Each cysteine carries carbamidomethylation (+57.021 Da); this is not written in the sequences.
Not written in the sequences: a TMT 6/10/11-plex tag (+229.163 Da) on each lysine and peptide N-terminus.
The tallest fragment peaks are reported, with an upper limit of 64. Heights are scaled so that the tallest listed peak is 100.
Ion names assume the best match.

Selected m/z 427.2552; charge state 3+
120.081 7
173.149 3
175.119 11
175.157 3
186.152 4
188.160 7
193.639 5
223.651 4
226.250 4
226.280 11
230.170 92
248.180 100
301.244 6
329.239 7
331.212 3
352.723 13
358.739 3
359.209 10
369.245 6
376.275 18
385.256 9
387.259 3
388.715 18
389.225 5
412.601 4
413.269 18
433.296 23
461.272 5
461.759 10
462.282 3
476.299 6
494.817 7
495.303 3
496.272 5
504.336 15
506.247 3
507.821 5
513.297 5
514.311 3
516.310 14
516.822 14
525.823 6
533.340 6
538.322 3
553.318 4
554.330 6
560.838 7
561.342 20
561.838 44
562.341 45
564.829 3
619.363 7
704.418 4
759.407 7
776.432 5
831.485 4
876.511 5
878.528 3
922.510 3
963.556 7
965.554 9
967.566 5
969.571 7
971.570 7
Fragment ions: y1 +K (376.275); y2 +G (433.296); y3 +A (504.336); y4 +D (619.363); b1(2+) +R (193.639); b2 +F (533.340); b4 +QD (776.432); b4(2+) (388.715); b2-NH3 (516.310); b4-NH3 (759.407); Imm-F (120.081); whole tag (230.170)
Suggested sequence: RFQDAGK 0.99
Mods: only the fixed ones
Molecular formula: C51[13C]8H96N14[15N]2O15
Mass error: -1.0 ppm
Intensity explained: 30%
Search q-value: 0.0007
Source protein: Exocyst complex component 6 (EXOC6, Q8TAG9)
Position in protein: 100-106
Species: Homo sapiens
Observed mass: 1278.744 Da
Order taken from the database: none

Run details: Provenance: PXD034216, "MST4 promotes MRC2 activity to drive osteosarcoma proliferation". The material is from Homo sapiens. Sample details: strain: SaOS-2; material: osteosarcoma cells; tmt mix: MST4 overexpression and empty vector control, three replicates each. The protein sample was treated with trypsin for digestion. For these measurements the instrument was Orbitrap Fusion and fragmentation was done by HCD.